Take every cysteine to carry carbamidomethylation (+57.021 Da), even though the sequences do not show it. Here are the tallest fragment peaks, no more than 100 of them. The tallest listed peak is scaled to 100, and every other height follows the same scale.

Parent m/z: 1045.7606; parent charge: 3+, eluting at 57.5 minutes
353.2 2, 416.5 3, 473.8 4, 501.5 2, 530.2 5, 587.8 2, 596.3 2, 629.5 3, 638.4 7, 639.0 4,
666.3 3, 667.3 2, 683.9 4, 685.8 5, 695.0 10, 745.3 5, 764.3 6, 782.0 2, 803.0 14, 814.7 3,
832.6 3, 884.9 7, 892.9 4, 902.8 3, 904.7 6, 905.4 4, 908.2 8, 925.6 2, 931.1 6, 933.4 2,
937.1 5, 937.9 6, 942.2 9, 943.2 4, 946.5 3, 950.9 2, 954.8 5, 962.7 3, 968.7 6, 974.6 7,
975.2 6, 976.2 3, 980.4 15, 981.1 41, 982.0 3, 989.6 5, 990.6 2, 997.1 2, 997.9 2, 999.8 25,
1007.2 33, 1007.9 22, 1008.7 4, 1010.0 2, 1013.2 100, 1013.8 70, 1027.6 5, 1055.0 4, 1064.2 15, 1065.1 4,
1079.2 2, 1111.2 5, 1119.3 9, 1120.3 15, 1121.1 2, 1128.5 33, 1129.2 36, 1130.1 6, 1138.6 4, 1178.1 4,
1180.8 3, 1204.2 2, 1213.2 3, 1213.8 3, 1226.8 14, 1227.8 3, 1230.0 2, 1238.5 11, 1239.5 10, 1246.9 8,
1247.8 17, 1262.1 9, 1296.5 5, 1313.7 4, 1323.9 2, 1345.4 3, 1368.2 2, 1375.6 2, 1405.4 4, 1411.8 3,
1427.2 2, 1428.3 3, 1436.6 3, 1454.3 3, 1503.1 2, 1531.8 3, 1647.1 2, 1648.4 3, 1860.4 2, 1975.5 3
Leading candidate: LDS[+79.9663]MS[+79.9663]SVEEDDYDTLTDIDSDKNVIR
ID confidence: 40%
Not ruled out: LDS[+79.9663]MSS[+79.9663]VEEDDYDTLTDIDSDKNVIR 30%; LDSMS[+79.9663]S[+79.9663]VEEDDYDTLTDIDSDKNVIR 30%
The peaks do not settle the modification site.
Taxon: Mus musculus
Explained peaks for the first candidate:
m/z 501.5: y(4)
m/z 596.3: b(5)-H3PO4
m/z 629.5: y(5)
m/z 695.0: y(12) 2+
m/z 803.0: y(14) 2+
m/z 908.2: y(23)-H2O 3+
m/z 942.2: y(16) 2+
m/z 946.5: y(8)
m/z 981.1: b(16) 2+
m/z 999.8: y(17) 2+
m/z 1013.2: precursor-H3PO4 3+
m/z 1064.2: y(18) 2+
m/z 1120.3: b(9)-H2O or y(19)-NH3 2+
m/z 1128.5: y(19) 2+
m/z 1178.1: y(20) 2+
m/z 1454.3: y(24) 2+

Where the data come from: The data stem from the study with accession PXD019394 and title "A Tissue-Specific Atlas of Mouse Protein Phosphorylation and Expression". Source species: Mus musculus. Sample details: run type: fraction series; material: testis; extract: phosphopeptides, SCX-IMAC enrichment; fraction: 4. Proteolysis was carried out with trypsin. For these measurements the instrument was LTQ Orbitrap and fragmentation was done by CID. Expect fragment mass errors of up to 0.5 m/z.